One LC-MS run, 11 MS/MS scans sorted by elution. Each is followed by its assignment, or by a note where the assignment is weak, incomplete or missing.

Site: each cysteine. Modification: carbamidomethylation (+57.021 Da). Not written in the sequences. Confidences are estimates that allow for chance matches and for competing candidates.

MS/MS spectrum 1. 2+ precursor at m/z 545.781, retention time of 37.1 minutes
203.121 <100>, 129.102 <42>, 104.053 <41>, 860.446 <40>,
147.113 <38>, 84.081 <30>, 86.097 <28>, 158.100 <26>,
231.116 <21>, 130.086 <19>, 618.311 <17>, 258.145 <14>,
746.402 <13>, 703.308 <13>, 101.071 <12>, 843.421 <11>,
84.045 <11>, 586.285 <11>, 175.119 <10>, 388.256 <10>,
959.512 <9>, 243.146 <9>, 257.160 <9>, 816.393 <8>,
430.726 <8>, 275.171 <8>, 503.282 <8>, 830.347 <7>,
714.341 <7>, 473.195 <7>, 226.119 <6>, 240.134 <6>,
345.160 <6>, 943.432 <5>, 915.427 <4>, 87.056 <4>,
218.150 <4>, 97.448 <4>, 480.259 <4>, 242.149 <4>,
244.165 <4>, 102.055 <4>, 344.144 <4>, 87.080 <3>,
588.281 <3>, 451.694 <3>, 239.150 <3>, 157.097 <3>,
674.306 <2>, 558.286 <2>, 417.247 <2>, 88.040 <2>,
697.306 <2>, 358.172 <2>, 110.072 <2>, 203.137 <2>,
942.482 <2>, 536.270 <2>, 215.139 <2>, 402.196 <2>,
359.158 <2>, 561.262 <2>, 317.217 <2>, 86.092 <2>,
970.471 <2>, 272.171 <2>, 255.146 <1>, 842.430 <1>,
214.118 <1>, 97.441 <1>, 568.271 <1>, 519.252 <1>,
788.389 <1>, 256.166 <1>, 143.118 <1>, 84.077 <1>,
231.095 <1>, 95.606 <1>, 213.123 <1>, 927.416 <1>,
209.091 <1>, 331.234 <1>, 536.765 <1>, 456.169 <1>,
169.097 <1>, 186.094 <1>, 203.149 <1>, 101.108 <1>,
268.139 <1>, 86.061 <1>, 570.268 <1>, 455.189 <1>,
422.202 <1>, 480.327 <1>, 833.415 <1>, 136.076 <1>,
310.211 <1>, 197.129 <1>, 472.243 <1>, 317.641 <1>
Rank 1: MVNKDDIQK [99%]
Modifications: none
Backbone bonds with an ion: 8 of 8
Taxon: Mus musculus
Specificity: one end was not made by the enzyme
Order not shown by the fragments: none
Peak identities: y1 147.113; y2 275.171; y3 388.256; y4 503.282; y5 618.311; y6 746.402; y7 860.446; y7 2+ 430.726; y8 959.512; y8 2+ 480.259; b2 231.116; b3 345.160; b5 588.281; b6 703.308; b7 816.393; y1-H2O 129.102; y1-NH3 130.086; y2-H2O 257.160; y2-NH3 258.145; y7-H2O 842.430; y7-NH3 843.421; y8-NH3 942.482; b5-H2O 570.268; b8-NH3 927.416; a2 203.121; int VN 214.118; int IQ 242.149; int NK 243.146; int DDI 344.144; int NKD 358.172; int KDD 359.158; int KDDI 472.243; imm Q-NH3 84.045; imm K-NH3 84.081; imm L/I 86.097; imm N 87.056; imm D 88.040; imm Q 101.071; imm K 101.108; imm M 104.053

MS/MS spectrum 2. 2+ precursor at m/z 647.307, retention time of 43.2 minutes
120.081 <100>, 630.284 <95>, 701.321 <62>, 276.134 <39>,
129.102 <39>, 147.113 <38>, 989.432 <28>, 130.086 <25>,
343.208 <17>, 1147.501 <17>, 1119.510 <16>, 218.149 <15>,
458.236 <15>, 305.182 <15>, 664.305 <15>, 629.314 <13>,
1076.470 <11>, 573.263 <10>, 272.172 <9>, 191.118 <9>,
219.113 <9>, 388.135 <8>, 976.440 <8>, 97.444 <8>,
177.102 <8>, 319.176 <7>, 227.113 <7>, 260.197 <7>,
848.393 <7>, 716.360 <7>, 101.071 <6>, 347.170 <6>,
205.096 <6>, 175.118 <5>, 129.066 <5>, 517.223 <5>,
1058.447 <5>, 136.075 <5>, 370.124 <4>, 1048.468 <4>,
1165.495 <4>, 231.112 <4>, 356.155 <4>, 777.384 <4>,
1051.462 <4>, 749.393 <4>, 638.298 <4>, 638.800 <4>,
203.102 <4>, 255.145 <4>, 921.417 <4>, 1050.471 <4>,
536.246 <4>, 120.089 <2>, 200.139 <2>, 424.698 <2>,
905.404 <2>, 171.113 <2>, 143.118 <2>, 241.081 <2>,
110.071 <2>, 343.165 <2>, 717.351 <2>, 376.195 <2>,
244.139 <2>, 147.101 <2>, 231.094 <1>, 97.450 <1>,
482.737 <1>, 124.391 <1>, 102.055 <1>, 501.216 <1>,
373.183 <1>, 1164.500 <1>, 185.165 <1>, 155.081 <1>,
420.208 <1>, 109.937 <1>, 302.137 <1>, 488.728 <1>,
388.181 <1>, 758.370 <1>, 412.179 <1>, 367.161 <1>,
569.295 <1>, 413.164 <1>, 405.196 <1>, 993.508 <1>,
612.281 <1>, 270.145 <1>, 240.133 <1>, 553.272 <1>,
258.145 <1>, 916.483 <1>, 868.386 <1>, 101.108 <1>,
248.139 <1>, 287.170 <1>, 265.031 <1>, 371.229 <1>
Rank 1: SREYQLN[Ammonia-loss]DSAK [90%]
Modifications: ammonia loss on N7
Backbone bonds with an ion: 9 of 10
Taxon: Mus musculus
Order not shown by the fragments: S1-R2
Peak identities: y1 147.113; y2 218.149; y3 305.182; y4 420.208; y5 517.223; y7 758.370; y9 1050.471; b2 244.139; b3 373.183; b4 536.246; b5 664.305; b6 777.384; b8 989.432; b9 1076.470; b10 1147.501; y1-H2O 129.102; y1-NH3 130.086; y2-H2O 200.139; y3-H2O 287.170; b2-NH3 227.113; b3-NH3 356.155; b9-H2O 1058.447; a6 749.393; a9 1048.468; a10 1119.510; p-H2O 2+ 638.298; p-NH3 2+ 638.800; int LN[Ammonia-loss]DS 413.164; imm Q 101.071; imm K 101.108; imm E 102.055; imm Y 136.075

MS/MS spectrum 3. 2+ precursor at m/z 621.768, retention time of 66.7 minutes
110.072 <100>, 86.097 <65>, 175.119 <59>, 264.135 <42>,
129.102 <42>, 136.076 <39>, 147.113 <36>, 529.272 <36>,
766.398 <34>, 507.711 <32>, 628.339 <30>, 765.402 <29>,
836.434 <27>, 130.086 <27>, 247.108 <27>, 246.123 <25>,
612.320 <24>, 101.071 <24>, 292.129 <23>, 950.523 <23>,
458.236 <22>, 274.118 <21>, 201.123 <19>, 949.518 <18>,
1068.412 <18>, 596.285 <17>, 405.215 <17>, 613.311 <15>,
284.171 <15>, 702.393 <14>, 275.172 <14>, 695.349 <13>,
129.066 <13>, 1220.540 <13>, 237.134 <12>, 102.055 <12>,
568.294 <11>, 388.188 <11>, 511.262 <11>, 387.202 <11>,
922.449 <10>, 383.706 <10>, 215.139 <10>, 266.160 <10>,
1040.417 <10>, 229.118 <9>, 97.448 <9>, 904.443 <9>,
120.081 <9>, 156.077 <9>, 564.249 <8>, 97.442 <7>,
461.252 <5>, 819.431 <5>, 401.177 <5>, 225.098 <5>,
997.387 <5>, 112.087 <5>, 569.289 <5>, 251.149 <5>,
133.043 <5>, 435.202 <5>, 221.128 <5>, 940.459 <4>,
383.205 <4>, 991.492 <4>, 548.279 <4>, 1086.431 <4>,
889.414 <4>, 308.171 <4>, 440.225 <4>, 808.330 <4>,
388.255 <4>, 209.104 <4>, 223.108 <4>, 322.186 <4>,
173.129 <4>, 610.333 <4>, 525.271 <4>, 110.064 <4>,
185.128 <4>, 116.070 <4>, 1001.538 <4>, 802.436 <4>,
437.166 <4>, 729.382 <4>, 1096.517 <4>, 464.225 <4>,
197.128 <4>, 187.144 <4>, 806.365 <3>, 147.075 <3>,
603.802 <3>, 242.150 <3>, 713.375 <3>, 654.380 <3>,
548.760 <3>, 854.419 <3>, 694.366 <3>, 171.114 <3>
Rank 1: not identified

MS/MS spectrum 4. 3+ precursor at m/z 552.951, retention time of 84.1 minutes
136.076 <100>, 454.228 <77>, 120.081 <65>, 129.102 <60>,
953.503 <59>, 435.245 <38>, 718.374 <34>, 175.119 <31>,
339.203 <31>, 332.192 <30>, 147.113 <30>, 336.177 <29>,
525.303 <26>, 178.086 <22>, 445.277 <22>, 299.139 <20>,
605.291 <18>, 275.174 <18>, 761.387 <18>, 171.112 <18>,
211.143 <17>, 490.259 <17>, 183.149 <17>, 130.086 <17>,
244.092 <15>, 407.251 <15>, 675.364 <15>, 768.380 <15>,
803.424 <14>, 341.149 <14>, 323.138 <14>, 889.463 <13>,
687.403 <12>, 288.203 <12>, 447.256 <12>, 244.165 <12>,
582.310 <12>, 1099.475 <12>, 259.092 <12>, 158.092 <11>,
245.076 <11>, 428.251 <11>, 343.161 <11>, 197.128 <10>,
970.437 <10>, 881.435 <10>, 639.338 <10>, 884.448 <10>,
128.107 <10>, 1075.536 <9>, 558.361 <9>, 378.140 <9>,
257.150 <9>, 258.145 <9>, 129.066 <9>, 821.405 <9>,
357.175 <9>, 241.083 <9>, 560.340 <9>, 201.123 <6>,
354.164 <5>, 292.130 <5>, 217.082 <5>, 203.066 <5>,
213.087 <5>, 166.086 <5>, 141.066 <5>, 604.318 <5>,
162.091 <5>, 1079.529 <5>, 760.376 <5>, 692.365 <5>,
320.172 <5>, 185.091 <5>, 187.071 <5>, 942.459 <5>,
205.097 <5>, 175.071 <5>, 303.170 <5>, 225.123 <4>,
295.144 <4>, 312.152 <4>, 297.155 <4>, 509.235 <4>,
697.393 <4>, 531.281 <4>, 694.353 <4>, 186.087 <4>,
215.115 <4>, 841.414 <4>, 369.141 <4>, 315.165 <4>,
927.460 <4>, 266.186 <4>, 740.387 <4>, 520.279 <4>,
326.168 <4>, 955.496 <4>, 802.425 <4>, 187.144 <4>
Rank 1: [Acetyl]-RHVFGESDELIGQK [85%]
Modifications: acetylation on the N-terminus
Backbone bonds with an ion: 12 of 13
Taxon: Mus musculus
Order not shown by the fragments: R1-H2
Peak identities: y1 147.113; y2 275.174; y3 332.192; y4 445.277; y5 558.361; y6 687.403; y7 802.425; y8 889.463; b2 336.177; b3 435.245; b4 582.310; b5 639.338; b5 2+ 320.172; b6 768.380; b8 970.437; b9 1099.475; y1-H2O 129.102; y1-NH3 130.086; y2-NH3 258.145; y3-NH3 315.165; y4-NH3 428.251; a3 407.251; a6 740.387; imm F 120.081

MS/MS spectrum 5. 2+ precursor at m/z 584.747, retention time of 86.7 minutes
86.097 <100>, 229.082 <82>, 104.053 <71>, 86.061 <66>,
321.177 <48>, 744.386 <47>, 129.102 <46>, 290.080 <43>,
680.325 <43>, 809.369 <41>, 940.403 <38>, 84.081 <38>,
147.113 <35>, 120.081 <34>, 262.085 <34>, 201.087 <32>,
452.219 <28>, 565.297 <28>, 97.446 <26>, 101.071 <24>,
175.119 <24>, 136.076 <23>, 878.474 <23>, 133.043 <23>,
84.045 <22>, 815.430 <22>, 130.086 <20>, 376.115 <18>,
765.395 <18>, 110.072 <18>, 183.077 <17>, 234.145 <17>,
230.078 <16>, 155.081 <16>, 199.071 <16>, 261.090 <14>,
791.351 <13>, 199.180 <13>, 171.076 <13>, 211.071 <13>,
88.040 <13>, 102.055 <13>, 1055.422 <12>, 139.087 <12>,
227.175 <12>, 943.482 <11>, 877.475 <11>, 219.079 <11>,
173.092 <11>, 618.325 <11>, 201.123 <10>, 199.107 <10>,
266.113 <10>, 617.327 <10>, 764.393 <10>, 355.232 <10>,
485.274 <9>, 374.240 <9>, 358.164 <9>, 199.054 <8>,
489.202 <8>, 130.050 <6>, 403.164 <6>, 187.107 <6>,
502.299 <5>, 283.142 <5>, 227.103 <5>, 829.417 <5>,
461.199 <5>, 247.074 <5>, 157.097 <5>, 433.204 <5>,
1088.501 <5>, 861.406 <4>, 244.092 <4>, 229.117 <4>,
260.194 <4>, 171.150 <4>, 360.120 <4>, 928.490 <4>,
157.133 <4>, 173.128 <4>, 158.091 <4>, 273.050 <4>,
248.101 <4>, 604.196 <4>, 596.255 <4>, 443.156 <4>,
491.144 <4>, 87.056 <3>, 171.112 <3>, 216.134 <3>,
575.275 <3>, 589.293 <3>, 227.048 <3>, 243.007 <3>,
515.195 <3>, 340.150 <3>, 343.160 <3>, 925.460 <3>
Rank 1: [Acetyl]-ADMEDLMSSK [85%]
Modifications: acetylation on the N-terminus
Backbone bonds with an ion: 9 of 9
Taxon: Mus musculus
Order not shown by the fragments: none
Peak identities: y1 147.113; y2 234.145; y3 321.177; y4 452.219; y5 565.297; y6 680.325; y7 809.369; y8 940.403; y9 1055.422; b2 229.082; b3 360.120; b5 604.196; y1-H2O 129.102; y1-NH3 130.086; y2-H2O 216.134; y7-H2O 791.351; b2-H2O 211.071; a1 86.061; a2 201.087; int DL-CO 201.123; int MS 219.079; int DL 229.117; int DM 247.074; int ME 261.090; int DME 376.115; int MEDL 489.202; int DMED 491.144; imm E-H2O 84.045; imm K-NH3 84.081; imm L/I 86.097; imm D 88.040; imm E 102.055; imm M 104.053

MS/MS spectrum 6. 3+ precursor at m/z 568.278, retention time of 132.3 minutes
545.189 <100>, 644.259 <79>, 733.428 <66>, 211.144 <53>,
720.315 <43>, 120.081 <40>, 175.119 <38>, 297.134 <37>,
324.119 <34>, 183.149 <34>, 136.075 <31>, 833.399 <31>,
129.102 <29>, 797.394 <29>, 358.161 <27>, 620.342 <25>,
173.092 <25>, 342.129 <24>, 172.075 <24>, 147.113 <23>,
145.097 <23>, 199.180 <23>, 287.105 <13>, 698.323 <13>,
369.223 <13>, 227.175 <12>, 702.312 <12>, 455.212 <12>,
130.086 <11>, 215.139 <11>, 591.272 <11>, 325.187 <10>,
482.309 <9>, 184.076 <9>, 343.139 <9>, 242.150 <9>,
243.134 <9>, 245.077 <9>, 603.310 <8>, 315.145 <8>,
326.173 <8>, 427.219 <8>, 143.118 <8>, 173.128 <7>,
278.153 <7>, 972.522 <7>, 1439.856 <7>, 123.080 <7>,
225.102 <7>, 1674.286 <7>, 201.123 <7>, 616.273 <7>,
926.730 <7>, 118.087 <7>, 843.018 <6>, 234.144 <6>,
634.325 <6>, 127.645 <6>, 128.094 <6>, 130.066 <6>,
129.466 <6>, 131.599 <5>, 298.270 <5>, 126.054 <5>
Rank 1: [Delta:H(2)C(2)]-MEEEVLLLEDQNSK [90%]
Modifications: an acetaldehyde adduct on the N-terminus
Backbone bonds with an ion: 8 of 13
Taxon: Mus musculus
Order not shown by the fragments: M1-E2, D10-N12
Peak identities: y1 147.113; y2 234.144; y5 591.272; y6 720.315; y7 833.399; b2 287.105; b4 545.189; b5 644.259; y1-H2O 129.102; y1-NH3 130.086; a1 130.066; int EEV 358.161

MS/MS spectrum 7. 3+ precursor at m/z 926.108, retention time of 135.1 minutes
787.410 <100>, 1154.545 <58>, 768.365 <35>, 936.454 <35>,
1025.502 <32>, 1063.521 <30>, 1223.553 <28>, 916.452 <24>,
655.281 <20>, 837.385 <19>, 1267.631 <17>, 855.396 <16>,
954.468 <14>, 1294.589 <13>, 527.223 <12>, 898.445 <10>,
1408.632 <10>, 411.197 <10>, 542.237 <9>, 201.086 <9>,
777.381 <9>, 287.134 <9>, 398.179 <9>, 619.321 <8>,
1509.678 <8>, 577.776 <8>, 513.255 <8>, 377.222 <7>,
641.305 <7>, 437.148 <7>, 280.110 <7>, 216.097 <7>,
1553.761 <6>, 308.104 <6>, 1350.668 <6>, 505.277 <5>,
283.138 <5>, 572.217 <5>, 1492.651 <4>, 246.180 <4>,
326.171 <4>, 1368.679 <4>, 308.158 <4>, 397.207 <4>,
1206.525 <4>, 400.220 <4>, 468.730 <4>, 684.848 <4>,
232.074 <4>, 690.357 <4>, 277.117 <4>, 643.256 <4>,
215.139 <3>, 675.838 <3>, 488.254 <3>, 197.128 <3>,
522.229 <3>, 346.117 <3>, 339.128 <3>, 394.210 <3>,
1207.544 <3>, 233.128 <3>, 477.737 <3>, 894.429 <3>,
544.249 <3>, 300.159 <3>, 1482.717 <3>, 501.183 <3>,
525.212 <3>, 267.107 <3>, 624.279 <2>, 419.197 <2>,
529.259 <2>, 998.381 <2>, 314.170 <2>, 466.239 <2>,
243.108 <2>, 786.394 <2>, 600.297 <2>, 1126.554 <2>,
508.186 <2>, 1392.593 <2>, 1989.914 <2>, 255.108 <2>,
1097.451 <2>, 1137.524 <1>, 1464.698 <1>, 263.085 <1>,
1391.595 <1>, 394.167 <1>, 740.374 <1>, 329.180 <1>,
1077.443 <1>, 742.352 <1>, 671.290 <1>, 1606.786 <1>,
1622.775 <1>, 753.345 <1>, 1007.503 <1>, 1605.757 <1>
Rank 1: [Delta:H(2)C(2)]-AYHEQLSVAEITNACFEPANQMVK [80%]
Peak identities: y2 246.180; y3 377.222; y4 505.277; y5 619.321; y6 690.357; y7 787.410; y7 2+ 394.210; y8 916.452; y9 1063.521; y10 1223.553; y11 1294.589; y12 1408.632; y13 1509.678; y14 1622.775; b3 398.179; b4 527.223; b5 655.281; b6 768.365; b7 855.396; b8 954.468; b8 2+ 477.737; b9 1025.502; b9 2+ 513.255; b10 1154.545; b10 2+ 577.776; b11 1267.631; b12 1368.679; b12 2+ 684.848; b13 1482.717; b14 1553.761; b14 2+ 777.381; y4-NH3 488.254; y8-H2O 898.445; y10-NH3 1206.525; y12-NH3 1391.595; y13-NH3 1492.651; b4-H2O 2+ 255.108; b7-H2O 837.385; b7-H2O 2+ 419.197; b8-H2O 936.454; b8-H2O 2+ 468.730; b10-NH3 1137.524; b12-H2O 1350.668; b12-H2O 2+ 675.838; b13-H2O 1464.698; a2 233.128; a6 740.374; a10 1126.554; int IT-H2O 197.128; int AE 201.086; int IT 215.139; int TN 216.097; int AC 232.074; int NQ 243.108; int HE 267.107; int FE 277.117; int CF-CO 280.110; int PAN 283.138; int TNA 287.134; int CF 308.104; int AEI 314.170; int QLS 329.180; int NAC 346.117; int ITNA 400.220; int PANQ 411.197; int CFE 437.148; int ACFE 508.186; int PANQM 542.237; int PANQMV 641.305; y12-NH3 M+1 1392.593

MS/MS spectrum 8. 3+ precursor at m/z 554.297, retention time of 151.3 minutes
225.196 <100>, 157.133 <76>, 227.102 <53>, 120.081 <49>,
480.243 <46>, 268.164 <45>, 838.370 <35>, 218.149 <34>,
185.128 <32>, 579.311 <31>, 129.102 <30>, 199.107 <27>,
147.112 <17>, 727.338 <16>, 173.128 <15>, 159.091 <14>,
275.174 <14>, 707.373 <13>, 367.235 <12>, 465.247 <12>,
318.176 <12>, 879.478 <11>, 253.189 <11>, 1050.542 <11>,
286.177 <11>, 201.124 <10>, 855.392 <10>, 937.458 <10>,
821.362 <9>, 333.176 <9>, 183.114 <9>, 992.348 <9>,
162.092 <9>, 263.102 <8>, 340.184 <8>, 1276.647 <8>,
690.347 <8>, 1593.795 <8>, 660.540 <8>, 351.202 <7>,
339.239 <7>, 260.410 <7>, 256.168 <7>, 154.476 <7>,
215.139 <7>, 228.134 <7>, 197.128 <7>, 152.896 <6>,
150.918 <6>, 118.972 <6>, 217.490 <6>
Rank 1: ALTVPELTQ[Deamidated]QVFDAK [95%]
Modifications: deamidation on Q9
Backbone bonds with an ion: 11 of 14
Taxon: Mus musculus
Order not shown by the fragments: A1-L2, P5-E6, T8-Q9
Peak identities: y1 147.112; y2 218.149; y3 333.176; y4 480.243; y5 579.311; y6 707.373; y8 937.458; y9 1050.542; y11 1276.647; b2 185.128; b3 286.177; y1-H2O 129.102; y2-NH3 201.124; y6-NH3 690.347; b3-H2O 268.164; b4-H2O 367.235; a2 157.133; int VP 197.128; int PE-CO 199.107; int LT 215.139; int PE 227.102; int QV 228.134; int FD 263.102; int PEL 340.184; imm F 120.081

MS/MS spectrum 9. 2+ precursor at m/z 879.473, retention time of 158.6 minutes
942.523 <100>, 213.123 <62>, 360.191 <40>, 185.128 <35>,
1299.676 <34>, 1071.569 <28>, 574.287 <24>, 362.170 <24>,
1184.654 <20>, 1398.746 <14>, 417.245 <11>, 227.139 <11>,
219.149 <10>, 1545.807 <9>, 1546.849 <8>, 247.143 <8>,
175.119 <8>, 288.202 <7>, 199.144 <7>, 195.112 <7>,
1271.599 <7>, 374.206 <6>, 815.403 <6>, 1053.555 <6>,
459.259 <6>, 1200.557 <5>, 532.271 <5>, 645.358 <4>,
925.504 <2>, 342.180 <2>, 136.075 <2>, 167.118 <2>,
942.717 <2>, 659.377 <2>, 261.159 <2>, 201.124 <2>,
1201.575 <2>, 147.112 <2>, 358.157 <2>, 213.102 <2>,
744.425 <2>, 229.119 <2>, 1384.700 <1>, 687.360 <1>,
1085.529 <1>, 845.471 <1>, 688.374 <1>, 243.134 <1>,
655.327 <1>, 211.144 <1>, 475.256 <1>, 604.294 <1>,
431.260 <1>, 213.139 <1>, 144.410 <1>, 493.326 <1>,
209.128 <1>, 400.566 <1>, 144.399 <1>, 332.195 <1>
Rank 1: [Acetyl]-AVFVDLEPTVIDEIR [85%]
Modifications: acetylation on the N-terminus
Backbone bonds with an ion: 13 of 14
Taxon: Mus musculus
Order not shown by the fragments: A1-V2
Peak identities: y1 175.119; y2 288.202; y3 417.245; y4 532.271; y5 645.358; y6 744.425; y7 845.471; y8 942.523; y9 1071.569; y10 1184.654; y11 1299.676; y12 1398.746; y13 1545.807; b2 213.123; b3 360.191; b4 459.259; b5 574.287; y8-NH3 925.504; y9-H2O 1053.555; b2-H2O 195.112; b3-H2O 342.180; a2 185.128; a3 332.195; int TV 201.124; int VF-CO 219.149; int DL 229.119; int LE 243.134; int VF 247.143; int DLE 358.157; int FVD 362.170; int FVDL 475.256; int PTVIDE 655.327

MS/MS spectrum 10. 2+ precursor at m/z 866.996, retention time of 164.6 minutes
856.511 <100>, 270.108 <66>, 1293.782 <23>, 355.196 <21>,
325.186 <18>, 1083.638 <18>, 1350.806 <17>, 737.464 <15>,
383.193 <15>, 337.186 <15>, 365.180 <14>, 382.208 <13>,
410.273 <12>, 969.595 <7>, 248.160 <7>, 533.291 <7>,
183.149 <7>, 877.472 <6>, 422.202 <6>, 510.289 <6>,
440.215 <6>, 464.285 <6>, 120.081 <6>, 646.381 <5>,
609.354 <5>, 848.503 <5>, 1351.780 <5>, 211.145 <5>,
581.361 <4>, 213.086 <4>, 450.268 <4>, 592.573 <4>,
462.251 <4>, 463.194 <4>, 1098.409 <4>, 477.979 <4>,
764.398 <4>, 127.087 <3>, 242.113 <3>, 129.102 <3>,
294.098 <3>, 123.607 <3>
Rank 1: [Delta:H(2)C(2)]-EGGLGPLNIPLLADVTK [85%]
Modifications: an acetaldehyde adduct on the N-terminus
Backbone bonds with an ion: 11 of 16
Taxon: Mus musculus
Order not shown by the fragments: E1-G2, P6-L7, P10-L11, D14-V15, T16-K17
Peak identities: y2 248.160; y4 462.251; y5 533.291; y6 646.381; y8 856.511; y9 969.595; y10 1083.638; y12 1293.782; y13 1350.806; b2 213.086; b3 270.108; b4 383.193; b5 440.215; b8 764.398; b9 877.472; y1-H2O 129.102; b4-H2O 365.180; b5-H2O 422.202; a3 242.113; a4 355.196; int PL-CO 183.149; int PL 211.145; int PLN 325.186; int GPLN 382.208; int PLLAD 510.289

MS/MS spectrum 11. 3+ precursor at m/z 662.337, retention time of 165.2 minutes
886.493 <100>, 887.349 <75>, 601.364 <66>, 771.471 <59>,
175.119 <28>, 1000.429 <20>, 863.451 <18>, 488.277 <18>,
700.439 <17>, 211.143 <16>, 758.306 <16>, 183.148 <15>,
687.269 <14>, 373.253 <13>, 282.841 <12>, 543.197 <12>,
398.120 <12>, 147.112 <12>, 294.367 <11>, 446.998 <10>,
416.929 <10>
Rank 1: [Acetyl]-GHYTEGAELVDAVLDVVR [80%]
Peak identities: y1 175.119; y3 373.253; y4 488.277; y5 601.364; y6 700.439; y7 771.471; y8 886.493; b6 687.269; b7 758.306; b8 887.349; b9 1000.429

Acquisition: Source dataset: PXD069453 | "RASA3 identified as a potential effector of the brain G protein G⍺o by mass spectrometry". Species of origin: Mus musculus. Sample details: material: whole brain lysate immunoprecipitate; treatment: anti-Gαo IP, GTPγS; dose: 100 µM nucleotide; extract: gel plug in-gel tryptic digest. Digested with trypsin. Instrument: Q Exactive Plus, HCD.